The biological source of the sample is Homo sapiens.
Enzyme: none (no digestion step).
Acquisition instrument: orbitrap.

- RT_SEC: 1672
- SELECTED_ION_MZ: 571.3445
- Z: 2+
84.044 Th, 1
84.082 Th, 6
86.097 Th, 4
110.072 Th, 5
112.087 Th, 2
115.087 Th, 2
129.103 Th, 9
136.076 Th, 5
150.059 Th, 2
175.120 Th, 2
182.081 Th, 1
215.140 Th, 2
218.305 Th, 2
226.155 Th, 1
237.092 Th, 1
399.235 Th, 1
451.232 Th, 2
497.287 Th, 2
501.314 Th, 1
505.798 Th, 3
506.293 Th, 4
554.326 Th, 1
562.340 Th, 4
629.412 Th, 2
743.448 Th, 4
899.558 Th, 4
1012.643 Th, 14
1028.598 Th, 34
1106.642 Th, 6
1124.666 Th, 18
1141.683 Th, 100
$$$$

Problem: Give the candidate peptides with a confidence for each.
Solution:
#1 ELRNKVNRL: 99%

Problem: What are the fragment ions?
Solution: p at 1141.68, y8 at 1012.64, Imm-K-NH3 at 84.08, Imm-L/I at 86.10, p-H2O^2+ at 562.34, y6 at 743.45, y7 at 899.56, b8^2+ at 505.80, a2 at 215.14, y5 at 629.41, b8-NH3^2+ at 497.29, Imm-R-NH3 at 112.09, Imm-E-H2O at 84.04, b3 at 399.24, y4 at 501.31

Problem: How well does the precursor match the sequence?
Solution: Calculation gives m/z 571.3436, hence an error of +1.5 ppm.